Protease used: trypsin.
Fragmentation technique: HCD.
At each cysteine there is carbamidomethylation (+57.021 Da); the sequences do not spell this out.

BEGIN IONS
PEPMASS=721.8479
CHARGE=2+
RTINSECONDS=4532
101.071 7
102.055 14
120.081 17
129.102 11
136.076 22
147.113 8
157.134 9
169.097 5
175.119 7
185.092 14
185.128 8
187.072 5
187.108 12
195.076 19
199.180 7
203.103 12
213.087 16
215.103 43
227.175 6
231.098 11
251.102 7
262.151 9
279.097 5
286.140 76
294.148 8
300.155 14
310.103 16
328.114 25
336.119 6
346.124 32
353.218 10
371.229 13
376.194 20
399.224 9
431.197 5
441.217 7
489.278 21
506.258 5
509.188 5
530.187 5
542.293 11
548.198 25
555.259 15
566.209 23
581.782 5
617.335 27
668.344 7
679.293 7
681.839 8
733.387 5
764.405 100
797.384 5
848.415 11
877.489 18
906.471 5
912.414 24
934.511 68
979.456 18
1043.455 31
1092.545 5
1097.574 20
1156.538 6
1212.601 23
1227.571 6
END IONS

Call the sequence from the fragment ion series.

Precursor m/z = 721.8479, charge = 2+, neutral mass = 1441.681 Da.

y fragments, read from the C-terminus, starting with one water and one proton (19.018):
y1 175.119: +156.101 = R
y2 262.151: +87.032 = S
y3 376.194: +114.043 = N
y4 489.278: +113.084 = L/I
y5 617.335: +128.057 = Q
y6 764.405: +147.070 = F
y7 877.489: +113.084 = L/I
y8 934.511: +57.022 = G
y9 1097.574: +163.063 = Y
y10 1212.601: +115.027 = D
Gap between the last y ion and the whole peptide (MH+): 230.09 = a gap that could be E + T

b-ion ladder, read starting at the N-terminus, from a single proton (1.007):
b2 231.098: +230.091 = a gap that could be E + T, or M + V
b3 346.124: +115.026 = D
b4 509.188: +163.064 = Y
b5 566.209: +57.021 = G
b6 679.293: +113.084 = L/I

Sequence with mass gaps: {230.091}DYGLFQLNSR. L stands for leucine or isoleucine, which have the same mass.

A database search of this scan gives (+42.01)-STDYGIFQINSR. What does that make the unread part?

230.091: (+42.01)-ST, 230.090 by calculation
Its calculated mass is 1441.684 Da, and the precursor gives 1441.681.

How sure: very high, 99%
Interpreted peaks: 175.119 is y_1; 262.151 is y_2; 376.194 is y_3; 489.278 is y_4; 617.335 is y_5; 764.405 is y_6; 877.489 is y_7; 934.511 is y_8; 1097.574 is y_9; 1212.601 is y_10; 231.098 is b_2; 346.124 is b_3; 509.188 is b_4; 566.209 is b_5; 679.293 is b_6; 213.087 is b_2-18; 328.114 is b_3-18; 548.198 is b_5-18; 102.055 is a_1; 203.103 is a_2; 251.102 is int(DY-28); 279.097 is int(DY); 336.119 is int(DYG); 101.071 is Imm-Q; 120.081 is Imm-F; 136.076 is Imm-Y